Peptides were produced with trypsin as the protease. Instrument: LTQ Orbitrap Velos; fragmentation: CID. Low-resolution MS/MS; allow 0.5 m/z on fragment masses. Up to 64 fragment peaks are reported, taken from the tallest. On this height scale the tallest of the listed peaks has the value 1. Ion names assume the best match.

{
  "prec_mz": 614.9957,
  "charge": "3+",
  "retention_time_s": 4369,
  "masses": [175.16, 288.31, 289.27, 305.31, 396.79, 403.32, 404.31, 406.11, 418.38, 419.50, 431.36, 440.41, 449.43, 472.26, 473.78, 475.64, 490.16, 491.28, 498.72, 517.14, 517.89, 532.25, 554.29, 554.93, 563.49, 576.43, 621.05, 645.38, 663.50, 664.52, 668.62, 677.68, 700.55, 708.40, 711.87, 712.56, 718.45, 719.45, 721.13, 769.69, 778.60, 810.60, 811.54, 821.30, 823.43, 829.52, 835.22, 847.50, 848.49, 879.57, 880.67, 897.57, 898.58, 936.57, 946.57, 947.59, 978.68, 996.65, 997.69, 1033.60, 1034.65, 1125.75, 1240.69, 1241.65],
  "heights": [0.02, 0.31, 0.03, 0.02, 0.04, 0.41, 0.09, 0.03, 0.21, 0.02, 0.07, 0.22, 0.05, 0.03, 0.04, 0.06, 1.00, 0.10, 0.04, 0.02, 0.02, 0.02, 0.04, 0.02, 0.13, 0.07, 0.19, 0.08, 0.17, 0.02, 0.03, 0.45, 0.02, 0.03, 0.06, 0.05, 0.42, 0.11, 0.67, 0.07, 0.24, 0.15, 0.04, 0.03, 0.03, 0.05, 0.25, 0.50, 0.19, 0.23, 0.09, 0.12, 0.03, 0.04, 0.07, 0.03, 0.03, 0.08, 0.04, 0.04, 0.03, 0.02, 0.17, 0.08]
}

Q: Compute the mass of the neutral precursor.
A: That works out to 1841.965 Da: (m/z − 1.00728) × 3.

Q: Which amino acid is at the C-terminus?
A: R (arginine).

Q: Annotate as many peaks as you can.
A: 175.16: y1, 288.31: y2, 403.32: y3, 404.31: y3 M+1, 418.38: b1, 419.50: b1 M+1, 472.26: y4-H2O, 473.78: y8^2+, 490.16: y4 or b7-H2O^2+, 563.49: b8^2+, 576.43: b3, 621.05: b9^2+, 645.38: b4-H2O, 663.50: b4, 664.52: b4 M+1, 668.62: b10-H2O^2+, 677.68: b10^2+, 718.45: y6, 719.45: y6 M+1, 721.13: b11^2+, 778.60: b12^2+, 810.60: b5, 811.54: b5 M+1, 829.52: y7-H2O, 835.22: b13^2+, 847.50: y7, 848.49: y7 M+1, 879.57: b6-H2O, 880.67: b6-H2O M+1, 897.57: b6, 898.58: b6 M+1, 946.57: y8, 947.59: y8 M+1, 978.68: b7-H2O, 996.65: b7, 997.69: b7 M+1, 1033.60: y9, 1034.65: y9 M+1, 1125.75: b8, 1240.69: b9, 1241.65: b9 M+1

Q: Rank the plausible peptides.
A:
* (itraq8)-IGTSFSVEDISDIR (very strong, 99%)

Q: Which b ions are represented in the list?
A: b1, b3, b4, b5, b6, b7, b8, b9, b10, b11, b12 and b13.